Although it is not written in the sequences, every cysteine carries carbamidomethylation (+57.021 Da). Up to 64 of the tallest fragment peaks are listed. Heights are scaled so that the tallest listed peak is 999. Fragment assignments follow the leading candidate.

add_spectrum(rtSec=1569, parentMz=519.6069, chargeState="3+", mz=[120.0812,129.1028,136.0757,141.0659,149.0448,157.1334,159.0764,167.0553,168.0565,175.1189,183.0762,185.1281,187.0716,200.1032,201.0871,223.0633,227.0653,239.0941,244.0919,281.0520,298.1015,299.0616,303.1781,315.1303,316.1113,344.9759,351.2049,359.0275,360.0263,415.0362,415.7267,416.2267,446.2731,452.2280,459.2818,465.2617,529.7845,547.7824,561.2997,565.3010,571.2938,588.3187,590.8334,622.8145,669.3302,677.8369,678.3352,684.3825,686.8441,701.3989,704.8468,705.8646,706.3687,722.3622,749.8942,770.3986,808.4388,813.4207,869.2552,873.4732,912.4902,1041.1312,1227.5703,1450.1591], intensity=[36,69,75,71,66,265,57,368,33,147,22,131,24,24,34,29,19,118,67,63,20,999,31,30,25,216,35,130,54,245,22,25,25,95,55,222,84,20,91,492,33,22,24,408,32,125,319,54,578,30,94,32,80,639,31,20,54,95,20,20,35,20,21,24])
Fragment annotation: 157.1334 (a2) | 159.0764 (internal DA-CO) | 175.1189 (y1) | 183.0762 (internal AE-H2O) | 185.1281 (b2) | 187.0716 (internal DA) | 200.1032 (internal AQ) | 201.0871 (internal AE) | 244.0919 (internal QD) | 298.1015 (internal DAE-H2O) | 303.1781 (y2) | 315.1303 (internal AQD) | 316.1113 (internal DAE) | 351.2049 (y5++) | 415.7267 (y6++) | 459.2818 (y3) | 465.2617 (y7++) | 529.7845 (y8++) | 565.3010 (y9++) | 571.2938 (y4-NH3) | 588.3187 (y4) | 622.8145 (y10++) | 677.8369 (y11-H2O++) | 678.3352 (y11-NH3++) | 684.3825 (y5-NH3) | 686.8441 (y11++) | 701.3989 (y5) | 722.3622 (y12++) | 813.4207 (y6-NH3) | 912.4902 (y7-NH3)
Ranked matches:
1) LAQDAEVELERQR (0.99)
PTMs: none | Chemical formula: C64H109N21O24 | Error: +2.2 ppm | From protein: Alpha-1,3-mannosyl-glycoprotein 2-beta-N-acetylglucosaminyltransferase (MGAT1, P26572) | Neutral mass: 1555.799 Da | Residues the ladder does not order: none

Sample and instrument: Sample source (organism): Homo sapiens. The study asks which proteins human primary monocyte-derived macrophages secrete in extracellular vesicles during influenza A virus infection. Vesicles were isolated from macrophage culture supernatants and analysed by LC-MS/MS. Enzymatic digestion was performed using trypsin. The fragments were produced by HCD.